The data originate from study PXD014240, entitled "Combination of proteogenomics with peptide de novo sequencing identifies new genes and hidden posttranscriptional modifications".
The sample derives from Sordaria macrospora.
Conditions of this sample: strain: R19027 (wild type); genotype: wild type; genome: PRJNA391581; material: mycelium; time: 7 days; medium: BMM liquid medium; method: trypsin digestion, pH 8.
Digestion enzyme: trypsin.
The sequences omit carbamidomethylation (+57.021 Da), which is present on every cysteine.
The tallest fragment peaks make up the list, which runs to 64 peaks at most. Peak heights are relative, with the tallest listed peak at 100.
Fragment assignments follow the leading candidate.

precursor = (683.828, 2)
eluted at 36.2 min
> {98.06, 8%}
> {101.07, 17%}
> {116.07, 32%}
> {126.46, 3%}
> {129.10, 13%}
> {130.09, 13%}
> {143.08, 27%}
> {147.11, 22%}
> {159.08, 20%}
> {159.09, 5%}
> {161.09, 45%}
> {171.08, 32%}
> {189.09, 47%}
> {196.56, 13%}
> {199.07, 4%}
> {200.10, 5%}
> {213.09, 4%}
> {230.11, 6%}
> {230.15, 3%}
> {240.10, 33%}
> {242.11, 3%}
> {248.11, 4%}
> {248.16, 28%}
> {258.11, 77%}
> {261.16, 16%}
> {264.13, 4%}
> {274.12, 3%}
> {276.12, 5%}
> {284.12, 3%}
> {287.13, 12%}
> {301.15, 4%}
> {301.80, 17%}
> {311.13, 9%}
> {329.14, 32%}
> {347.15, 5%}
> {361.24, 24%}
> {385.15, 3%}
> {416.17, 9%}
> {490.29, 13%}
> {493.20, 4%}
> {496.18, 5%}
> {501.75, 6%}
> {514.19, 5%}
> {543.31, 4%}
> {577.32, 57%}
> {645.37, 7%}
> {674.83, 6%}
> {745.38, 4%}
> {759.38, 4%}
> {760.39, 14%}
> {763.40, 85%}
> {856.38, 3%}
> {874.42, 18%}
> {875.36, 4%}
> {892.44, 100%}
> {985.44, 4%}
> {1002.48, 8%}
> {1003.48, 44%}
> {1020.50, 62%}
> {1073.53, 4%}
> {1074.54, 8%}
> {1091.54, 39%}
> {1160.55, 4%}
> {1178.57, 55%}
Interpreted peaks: 147.11 = y1+, 248.16 = y2+, 361.24 = y3+, 490.29 = y4+, 577.32 = y5+, 763.40 = y6+, 892.44 = y7+, 1020.50 = y8+, 1091.54 = y9+, 1178.57 = y10+, 189.09 = b2+, 276.12 = b3+, 347.15 = b4+, 129.10 = y1-H2O+, 130.09 = y1-NH3+, 230.15 = y2-H2O+, 745.38 = y6-H2O+, 874.42 = y7-H2O+, 1002.48 = y8-H2O+, 1003.48 = y8-NH3+, 501.75 = y8-H2O++, 1073.53 = y9-H2O+, 1160.55 = y10-H2O+, 171.08 = b2-H2O+, 258.11 = b3-H2O+, 329.14 = b4-H2O+, 161.09 = a2+, 159.08 = int(SA), 200.10 = int(AQ), 274.12 = int(WS), 287.13 = int(SAQ), 416.17 = int(SAQE), 101.07 = imm(Q), 159.09 = imm(W)
Proposed peptide: STSAQEWSELTK (0.99)
PTMs: none; Calculated mass: 1365.6412 Da; Intensity explained: 78%; Bonds covered: 10 of 11; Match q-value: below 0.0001; Taxon: Sordaria macrospora; Precursor neutral mass: 1365.641 Da; Order taken from the database: S1-T2